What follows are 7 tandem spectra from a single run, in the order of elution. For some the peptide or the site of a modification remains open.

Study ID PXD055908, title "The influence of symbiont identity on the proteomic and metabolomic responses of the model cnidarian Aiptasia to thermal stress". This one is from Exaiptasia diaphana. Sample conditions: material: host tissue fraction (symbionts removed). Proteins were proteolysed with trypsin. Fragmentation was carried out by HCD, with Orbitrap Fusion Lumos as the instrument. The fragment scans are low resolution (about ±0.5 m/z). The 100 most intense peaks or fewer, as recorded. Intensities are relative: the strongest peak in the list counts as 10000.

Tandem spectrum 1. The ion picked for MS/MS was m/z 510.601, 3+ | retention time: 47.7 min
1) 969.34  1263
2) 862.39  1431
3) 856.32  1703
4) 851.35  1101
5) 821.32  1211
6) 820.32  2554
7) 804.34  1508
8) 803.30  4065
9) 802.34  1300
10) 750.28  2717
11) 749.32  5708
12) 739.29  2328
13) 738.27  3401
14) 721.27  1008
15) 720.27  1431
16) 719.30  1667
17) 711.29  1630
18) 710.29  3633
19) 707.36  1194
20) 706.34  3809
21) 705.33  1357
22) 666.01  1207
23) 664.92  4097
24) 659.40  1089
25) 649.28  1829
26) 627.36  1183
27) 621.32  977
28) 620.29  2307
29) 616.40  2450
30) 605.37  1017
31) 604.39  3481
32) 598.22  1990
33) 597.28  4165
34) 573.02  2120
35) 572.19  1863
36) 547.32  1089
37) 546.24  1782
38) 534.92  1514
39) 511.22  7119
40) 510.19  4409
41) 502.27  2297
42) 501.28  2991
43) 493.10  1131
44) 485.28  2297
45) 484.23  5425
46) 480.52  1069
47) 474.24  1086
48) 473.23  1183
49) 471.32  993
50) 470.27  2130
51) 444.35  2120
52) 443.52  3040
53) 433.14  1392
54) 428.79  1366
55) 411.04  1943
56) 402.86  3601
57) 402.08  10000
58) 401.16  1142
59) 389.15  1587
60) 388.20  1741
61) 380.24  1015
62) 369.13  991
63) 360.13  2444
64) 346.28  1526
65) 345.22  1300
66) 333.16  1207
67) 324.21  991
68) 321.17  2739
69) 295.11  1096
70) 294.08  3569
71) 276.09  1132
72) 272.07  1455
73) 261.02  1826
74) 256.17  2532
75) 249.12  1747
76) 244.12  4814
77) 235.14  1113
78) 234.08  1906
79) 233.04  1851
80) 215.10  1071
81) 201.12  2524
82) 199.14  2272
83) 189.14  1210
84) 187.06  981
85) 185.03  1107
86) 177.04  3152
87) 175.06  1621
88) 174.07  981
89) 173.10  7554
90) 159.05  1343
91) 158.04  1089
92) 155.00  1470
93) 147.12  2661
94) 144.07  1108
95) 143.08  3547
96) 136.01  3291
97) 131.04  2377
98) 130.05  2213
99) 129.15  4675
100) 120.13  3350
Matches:
* (cam)-FKEETQLLYSSK, 55%
* FKE(cam)ETQLLYSSK, 10%
* FKEE(cam)TQLLYSSK, 5%
* anything else, 30%
Annotated peaks for the first candidate: y1 at 147.12 | y2 at 234.08 | y3 at 321.17 | y4 at 484.23 | y5 at 597.28 | y6 at 710.29 | y8^2 at 470.27 | y9^2 at 534.92 | b2 at 333.16 | b6 at 820.32 | y1-18 at 129.15 | a1 at 177.04 | imm. F at 120.13 | imm. Y at 136.01 | y4 13C at 485.28 | y5 13C at 598.22 | y6 13C at 711.29 | b6 13C at 821.32

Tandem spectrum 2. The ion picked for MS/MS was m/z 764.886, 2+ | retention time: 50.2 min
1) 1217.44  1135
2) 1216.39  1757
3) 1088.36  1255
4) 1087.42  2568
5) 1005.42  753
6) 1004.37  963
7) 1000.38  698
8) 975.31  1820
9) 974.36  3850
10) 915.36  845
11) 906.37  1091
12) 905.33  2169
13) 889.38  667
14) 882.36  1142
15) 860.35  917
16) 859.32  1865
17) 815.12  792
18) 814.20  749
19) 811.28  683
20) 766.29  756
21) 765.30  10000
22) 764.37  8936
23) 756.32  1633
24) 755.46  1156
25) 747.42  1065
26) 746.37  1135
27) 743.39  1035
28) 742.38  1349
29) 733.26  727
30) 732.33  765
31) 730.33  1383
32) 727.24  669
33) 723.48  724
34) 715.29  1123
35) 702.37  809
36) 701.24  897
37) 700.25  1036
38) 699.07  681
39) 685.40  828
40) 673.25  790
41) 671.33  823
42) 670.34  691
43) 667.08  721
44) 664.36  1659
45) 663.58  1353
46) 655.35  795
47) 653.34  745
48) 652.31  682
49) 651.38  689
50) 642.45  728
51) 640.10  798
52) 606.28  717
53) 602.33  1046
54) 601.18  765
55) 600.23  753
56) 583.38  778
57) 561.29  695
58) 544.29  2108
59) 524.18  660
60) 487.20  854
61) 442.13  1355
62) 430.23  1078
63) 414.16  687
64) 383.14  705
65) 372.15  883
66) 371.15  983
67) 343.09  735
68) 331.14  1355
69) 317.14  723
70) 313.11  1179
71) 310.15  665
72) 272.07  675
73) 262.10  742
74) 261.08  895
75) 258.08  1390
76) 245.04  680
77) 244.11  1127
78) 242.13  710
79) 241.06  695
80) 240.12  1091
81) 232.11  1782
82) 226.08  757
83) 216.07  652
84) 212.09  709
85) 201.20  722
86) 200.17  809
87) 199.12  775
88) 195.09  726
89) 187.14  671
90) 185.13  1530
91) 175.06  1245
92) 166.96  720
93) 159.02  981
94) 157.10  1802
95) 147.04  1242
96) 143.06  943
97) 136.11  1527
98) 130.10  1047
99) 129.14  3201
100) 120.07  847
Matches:
* ALQELDEE(cam)GGVVGR, 50%
* ALQELDE(cam)EGGVVGR, 20%
* anything else, 30%
Annotated peaks for the first candidate: y1 at 175.06 | y2 at 232.11 | y3 at 331.14 | y4 at 430.23 | y5 at 487.20 | y6 at 544.29 | y7 at 730.33 | y8 at 859.32 | y9 at 974.36 | y10 at 1087.42 | y11 at 1216.39 | b2 at 185.13 | b3 at 313.11 | b4 at 442.13 | b6 at 670.34 | b2-18 at 166.96 | b6-17 at 653.34 | a2 at 157.10 | a4 at 414.16 | y8 13C at 860.35 | y9 13C at 975.31 | y10 13C at 1088.36 | y11 13C at 1217.44

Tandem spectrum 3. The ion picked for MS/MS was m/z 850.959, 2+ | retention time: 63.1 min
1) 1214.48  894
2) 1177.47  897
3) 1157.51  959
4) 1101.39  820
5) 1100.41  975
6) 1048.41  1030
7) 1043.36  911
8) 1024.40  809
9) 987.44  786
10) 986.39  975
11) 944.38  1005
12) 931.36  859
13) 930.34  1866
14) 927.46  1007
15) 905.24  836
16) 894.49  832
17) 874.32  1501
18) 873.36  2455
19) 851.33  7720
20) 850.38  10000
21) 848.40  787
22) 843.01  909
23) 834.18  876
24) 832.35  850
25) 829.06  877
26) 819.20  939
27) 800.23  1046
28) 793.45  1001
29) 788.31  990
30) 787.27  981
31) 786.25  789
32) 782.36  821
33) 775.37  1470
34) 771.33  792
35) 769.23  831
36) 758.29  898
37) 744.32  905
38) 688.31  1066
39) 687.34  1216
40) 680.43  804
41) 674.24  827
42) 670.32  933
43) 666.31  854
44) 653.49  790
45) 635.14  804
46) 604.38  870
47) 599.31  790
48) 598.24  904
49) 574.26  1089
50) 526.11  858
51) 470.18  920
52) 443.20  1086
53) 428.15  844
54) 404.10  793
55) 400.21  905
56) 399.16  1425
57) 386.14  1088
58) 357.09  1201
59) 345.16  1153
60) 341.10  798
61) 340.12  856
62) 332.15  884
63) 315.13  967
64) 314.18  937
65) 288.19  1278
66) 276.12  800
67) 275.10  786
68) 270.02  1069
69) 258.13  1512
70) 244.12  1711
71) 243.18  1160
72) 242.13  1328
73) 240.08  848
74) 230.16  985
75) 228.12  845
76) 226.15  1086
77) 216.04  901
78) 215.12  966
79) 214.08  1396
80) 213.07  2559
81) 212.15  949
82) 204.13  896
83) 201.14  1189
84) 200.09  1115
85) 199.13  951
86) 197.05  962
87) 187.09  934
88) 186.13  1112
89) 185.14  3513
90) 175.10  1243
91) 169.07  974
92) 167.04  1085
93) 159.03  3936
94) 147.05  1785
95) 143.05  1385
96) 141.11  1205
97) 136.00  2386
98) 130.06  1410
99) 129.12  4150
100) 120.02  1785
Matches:
* VLETTNLGEGLIE(cam)QK, 30%
* VLETTNLGE(cam)GLIEQK, 10%
* VLE(cam)TTNLGEGLIEQK, 10%
* (cam)-VLETTNLGEGLIEQK, 5%
* anything else, 45%
Annotated peaks for the first candidate: y1 at 147.05 | y2 at 275.10 | y4 at 574.26 | y5 at 687.34 | y6 at 744.32 | y7 at 873.36 | y8 at 930.34 | y9 at 1043.36 | y10 at 1157.51 | y12^2 at 680.43 | b2 at 213.07 | b4 at 443.20 | b7 at 771.33 | y1-18 at 129.12 | y5-17 at 670.32 | a2 at 185.14 | a3 at 314.18 | y7 13C at 874.32 | y8 13C at 931.36

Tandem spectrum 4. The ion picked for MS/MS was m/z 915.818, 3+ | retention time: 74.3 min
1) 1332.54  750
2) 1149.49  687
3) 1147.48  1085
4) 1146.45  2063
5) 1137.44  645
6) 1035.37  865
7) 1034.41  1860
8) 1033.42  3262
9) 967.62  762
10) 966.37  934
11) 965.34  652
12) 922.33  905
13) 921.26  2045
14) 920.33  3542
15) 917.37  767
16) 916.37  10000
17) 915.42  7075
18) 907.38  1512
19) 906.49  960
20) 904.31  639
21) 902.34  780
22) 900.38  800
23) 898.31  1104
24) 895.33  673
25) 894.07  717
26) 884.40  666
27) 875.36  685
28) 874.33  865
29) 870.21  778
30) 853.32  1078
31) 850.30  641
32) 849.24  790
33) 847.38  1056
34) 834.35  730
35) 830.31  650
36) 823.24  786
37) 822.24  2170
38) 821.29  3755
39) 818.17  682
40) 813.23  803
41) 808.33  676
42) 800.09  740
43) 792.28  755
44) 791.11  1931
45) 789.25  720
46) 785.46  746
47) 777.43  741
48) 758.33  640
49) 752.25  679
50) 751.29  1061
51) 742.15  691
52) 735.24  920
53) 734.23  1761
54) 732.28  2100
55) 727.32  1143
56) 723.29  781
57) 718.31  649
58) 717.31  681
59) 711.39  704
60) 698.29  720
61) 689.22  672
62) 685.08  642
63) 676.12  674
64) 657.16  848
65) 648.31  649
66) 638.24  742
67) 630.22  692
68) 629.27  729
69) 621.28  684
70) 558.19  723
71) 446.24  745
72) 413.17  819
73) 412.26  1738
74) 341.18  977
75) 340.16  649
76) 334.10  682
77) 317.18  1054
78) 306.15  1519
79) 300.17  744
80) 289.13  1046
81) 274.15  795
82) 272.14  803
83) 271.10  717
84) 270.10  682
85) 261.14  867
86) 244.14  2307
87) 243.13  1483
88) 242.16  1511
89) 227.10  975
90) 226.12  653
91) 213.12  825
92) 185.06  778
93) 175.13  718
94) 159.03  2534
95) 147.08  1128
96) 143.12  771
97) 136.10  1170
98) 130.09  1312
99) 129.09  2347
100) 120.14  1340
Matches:
* KLVAPEIGSSQNSTWLLVSC(cam)QEGLK as its M+1 isotope, 99%
Modified residues: carbamidomethylation on C20
Molecular formula: C120H198N32O39S
Residues the ladder does not order: K1-L2, P5-E6, S9-Q11, N12-T14, C20-Q21, G23-L24
Annotated peaks: y1 at 147.08 | y3 at 317.18 | y4 at 446.24 | y6 at 734.23 | y7 at 821.29 | y8 at 920.33 | y9 at 1033.42 | y10 at 1146.45 | y11 at 1332.54 | y14^2 at 818.17 | b2 at 242.16 | b3 at 341.18 | b4 at 412.26 | b6 at 638.24 | b7 at 751.29 | b8 at 808.33 | b15^2 at 800.09 | y1-18 at 129.09 | y8-18 at 902.34 | b6-17 at 621.28 | b16-18^2 at 847.38 | imm. W at 159.03 | y6 13C at 735.24 | y7 13C at 822.24 | y8 13C at 921.26 | y9 13C at 1034.41 | y10 13C at 1147.48

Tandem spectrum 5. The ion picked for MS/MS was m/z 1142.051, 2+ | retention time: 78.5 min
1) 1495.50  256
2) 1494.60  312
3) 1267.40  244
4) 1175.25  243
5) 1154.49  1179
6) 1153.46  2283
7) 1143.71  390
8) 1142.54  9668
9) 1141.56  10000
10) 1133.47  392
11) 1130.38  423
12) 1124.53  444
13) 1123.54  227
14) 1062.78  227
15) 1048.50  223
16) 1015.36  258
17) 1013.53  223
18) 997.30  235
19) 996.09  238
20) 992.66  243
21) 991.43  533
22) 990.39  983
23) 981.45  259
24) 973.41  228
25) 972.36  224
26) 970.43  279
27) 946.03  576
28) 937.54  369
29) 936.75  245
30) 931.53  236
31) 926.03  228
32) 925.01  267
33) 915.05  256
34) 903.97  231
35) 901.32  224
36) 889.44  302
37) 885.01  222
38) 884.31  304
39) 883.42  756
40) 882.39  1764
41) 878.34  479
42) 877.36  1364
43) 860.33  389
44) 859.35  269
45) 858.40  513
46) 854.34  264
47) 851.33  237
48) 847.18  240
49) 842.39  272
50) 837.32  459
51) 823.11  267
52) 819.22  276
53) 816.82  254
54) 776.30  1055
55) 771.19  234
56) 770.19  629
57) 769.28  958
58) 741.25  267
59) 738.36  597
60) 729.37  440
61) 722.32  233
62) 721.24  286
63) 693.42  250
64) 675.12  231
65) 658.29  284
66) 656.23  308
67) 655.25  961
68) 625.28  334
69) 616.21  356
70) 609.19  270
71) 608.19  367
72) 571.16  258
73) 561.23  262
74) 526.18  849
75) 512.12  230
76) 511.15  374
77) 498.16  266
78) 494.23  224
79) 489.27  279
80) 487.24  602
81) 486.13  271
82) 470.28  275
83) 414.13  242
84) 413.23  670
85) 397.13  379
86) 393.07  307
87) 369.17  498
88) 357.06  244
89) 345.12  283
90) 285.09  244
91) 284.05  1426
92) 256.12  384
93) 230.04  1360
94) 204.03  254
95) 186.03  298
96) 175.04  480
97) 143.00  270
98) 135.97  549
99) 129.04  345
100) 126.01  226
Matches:
* (cam)-DGYPADINNIYLTSGASEGIR, 40%
* D(cam)GYPADINNIYLTSGASEGIR, 30%
* anything else, 30%
Annotated peaks for the first candidate: y1 at 175.04 | y3 at 345.12 | y8 at 776.30 | y9 at 877.36 | y10 at 990.39 | y11 at 1153.46 | y14 at 1494.60 | y18^2 at 946.03 | b2 at 230.04 | b3 at 393.07 | b10 at 1130.38 | y9-17 at 860.33 | y10-17 at 973.41 | imm. Y at 135.97 | y9 13C at 878.34 | y10 13C at 991.43 | y11 13C at 1154.49 | y14 13C at 1495.50

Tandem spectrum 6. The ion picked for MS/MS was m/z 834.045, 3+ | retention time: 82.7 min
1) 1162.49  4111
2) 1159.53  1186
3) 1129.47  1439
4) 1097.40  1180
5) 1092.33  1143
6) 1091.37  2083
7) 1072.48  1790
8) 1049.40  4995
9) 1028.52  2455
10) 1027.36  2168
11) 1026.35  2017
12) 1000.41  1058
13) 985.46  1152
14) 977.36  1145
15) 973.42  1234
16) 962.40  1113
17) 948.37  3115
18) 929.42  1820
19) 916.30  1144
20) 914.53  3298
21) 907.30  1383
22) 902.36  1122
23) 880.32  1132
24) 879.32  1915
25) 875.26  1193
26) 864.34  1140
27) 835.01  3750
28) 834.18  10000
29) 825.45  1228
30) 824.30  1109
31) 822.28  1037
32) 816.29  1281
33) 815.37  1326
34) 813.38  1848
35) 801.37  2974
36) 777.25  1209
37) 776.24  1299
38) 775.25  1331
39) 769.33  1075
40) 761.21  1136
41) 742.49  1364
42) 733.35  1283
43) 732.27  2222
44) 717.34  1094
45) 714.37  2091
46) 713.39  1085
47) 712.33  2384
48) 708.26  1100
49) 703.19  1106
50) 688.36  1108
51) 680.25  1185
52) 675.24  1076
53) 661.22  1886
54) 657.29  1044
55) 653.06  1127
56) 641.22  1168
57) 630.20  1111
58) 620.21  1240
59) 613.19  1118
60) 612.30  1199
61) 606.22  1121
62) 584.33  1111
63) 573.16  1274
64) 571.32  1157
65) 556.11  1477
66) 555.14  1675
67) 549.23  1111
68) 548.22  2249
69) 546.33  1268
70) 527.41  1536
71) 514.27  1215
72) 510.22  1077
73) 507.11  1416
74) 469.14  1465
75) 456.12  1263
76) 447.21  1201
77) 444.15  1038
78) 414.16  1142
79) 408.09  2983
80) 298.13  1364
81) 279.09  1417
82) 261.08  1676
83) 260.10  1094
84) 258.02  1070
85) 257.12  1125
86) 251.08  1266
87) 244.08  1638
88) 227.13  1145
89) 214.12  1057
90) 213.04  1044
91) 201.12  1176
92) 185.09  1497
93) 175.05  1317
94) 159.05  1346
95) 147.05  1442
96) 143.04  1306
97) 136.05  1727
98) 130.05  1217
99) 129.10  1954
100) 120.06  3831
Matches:
* ETENVGSSQEVENAFM(ox)ALTE(cam)GGK, 75%
* anything else, 25%
Annotated peaks: y1 at 147.05 | y3 at 261.08 | y4 at 447.21 | y5 at 548.22 | y6 at 661.22 | y7 at 732.27 | y8 at 879.32 | y9 at 1026.35 | y10 at 1097.40 | y11^2 at 606.22 | b5 at 573.16 | b6 at 630.20 | b19^2 at 1027.36 | y1-18 at 129.10 | b4-18 at 456.12 | b5-18 at 555.14 | imm. F at 120.06 | y7 13C at 733.35 | y8 13C at 880.32

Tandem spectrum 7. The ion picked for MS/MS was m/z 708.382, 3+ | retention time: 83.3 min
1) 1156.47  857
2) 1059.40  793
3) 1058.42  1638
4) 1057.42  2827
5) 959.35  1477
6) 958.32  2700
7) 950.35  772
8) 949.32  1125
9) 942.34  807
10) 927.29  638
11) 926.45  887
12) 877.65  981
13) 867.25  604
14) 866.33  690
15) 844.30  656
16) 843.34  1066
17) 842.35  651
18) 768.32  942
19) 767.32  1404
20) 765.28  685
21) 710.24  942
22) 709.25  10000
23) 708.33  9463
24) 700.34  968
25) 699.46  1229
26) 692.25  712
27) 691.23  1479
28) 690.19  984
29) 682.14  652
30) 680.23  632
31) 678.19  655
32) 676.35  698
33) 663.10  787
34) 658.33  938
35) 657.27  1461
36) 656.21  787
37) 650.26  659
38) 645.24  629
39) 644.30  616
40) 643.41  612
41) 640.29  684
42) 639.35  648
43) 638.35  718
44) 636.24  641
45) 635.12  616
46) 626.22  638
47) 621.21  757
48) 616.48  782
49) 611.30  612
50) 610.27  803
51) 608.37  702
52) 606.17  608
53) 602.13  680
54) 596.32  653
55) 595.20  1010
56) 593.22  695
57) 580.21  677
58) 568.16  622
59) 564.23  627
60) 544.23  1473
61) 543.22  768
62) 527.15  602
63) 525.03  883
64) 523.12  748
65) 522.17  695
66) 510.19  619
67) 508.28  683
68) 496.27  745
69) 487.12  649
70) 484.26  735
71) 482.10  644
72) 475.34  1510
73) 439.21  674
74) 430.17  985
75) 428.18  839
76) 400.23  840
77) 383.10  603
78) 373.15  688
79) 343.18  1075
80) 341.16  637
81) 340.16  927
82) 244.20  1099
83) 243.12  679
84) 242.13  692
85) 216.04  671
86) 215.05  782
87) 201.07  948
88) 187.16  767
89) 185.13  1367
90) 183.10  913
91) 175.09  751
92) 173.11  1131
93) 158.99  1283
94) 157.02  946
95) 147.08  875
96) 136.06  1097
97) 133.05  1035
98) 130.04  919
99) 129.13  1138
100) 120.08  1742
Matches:
* LAGDAPLEVTVVDE(cam)LNSPVK, 65%
* LAGDAPLEVTVVD(cam)ELNSPVK, 10%
* anything else, 25%
Annotated peaks for the first candidate: y1 at 147.08 | y3 at 343.18 | y4 at 430.17 | y5 at 544.23 | y6 at 657.27 | y7 at 843.34 | y8 at 958.32 | y9 at 1057.42 | y10 at 1156.47 | b2 at 185.13 | b3 at 242.13 | b5 at 428.18 | b7 at 638.35 | b8 at 767.32 | b9 at 866.33 | b10^2 at 484.26 | y5-17 at 527.15 | y6-17 at 640.29 | b10-18^2 at 475.34 | a2 at 157.02 | a7 at 610.27 | b6 or b11-18^2 at 525.03 | y7 13C at 844.30 | y8 13C at 959.35 | y9 13C at 1058.42